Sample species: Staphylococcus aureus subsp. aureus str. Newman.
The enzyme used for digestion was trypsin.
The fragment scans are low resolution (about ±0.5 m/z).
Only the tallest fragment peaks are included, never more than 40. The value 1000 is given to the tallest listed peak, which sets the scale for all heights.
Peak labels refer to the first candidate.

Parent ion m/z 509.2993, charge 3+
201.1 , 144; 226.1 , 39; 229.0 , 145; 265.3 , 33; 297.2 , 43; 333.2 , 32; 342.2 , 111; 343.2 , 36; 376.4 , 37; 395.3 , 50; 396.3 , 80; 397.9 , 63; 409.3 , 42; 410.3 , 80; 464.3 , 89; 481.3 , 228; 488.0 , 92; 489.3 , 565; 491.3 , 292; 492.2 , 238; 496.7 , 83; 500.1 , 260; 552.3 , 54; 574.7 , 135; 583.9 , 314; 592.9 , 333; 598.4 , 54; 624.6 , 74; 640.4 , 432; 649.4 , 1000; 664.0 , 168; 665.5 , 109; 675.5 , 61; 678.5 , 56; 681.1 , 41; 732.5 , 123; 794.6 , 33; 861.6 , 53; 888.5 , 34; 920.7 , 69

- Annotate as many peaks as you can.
  y3 +QTK (376.4); y4 +I (489.3); y6 +SV (675.5); y7 +G (732.5); y8 +E (861.6); y9++ +L (488.0); y11++ +PI (592.9); y12++ +L (649.4); b2 +DI (229.0); b3 +L (342.2); b5 +PI (552.3); b6 +L (665.5); b7 +E (794.6); b7++ (397.9); y11-H2O++ (583.9); a2 (201.1)

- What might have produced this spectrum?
  DILPILEGSVIQTK (99%)